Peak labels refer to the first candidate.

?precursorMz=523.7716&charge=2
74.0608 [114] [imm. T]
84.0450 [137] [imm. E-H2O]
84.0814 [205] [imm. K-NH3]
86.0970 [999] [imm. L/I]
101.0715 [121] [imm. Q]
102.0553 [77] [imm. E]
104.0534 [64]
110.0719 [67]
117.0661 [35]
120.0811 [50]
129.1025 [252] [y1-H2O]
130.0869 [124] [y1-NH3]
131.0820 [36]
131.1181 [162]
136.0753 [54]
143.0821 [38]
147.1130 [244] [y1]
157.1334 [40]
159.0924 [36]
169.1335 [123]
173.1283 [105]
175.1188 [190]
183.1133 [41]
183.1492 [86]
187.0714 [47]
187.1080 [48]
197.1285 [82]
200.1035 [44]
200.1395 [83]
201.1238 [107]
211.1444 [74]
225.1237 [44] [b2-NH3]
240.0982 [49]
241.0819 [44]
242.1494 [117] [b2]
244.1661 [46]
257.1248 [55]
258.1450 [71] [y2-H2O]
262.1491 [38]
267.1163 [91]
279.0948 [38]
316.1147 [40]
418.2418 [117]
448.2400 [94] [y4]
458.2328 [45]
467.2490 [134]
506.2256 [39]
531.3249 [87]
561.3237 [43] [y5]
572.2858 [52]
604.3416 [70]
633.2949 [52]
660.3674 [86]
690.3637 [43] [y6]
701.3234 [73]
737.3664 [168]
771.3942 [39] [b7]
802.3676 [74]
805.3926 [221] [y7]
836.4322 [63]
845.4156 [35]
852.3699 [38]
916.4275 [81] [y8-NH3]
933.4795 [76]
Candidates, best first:
* LQDEITAEK (99%)
Formula: C44H75N11O18; Backbone bonds with an ion: 6 of 8; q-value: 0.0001; Observed mass: 1045.529 Da

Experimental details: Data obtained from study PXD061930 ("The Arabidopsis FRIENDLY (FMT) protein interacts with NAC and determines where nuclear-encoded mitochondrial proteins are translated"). The biological material was derived from Arabidopsis thaliana. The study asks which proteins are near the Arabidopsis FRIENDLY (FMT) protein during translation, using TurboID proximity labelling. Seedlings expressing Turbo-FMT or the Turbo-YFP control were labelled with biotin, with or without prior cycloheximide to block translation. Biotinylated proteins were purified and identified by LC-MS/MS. Conditions of this sample: material: seedlings; time: 8 days growth, 6 h biotin labelling; medium: liquid medium; extract: streptavidin-purified biotinylated proteins, on-bead trypsin digest. Proteins were digested with trypsin. The instrument was Q Exactive Plus.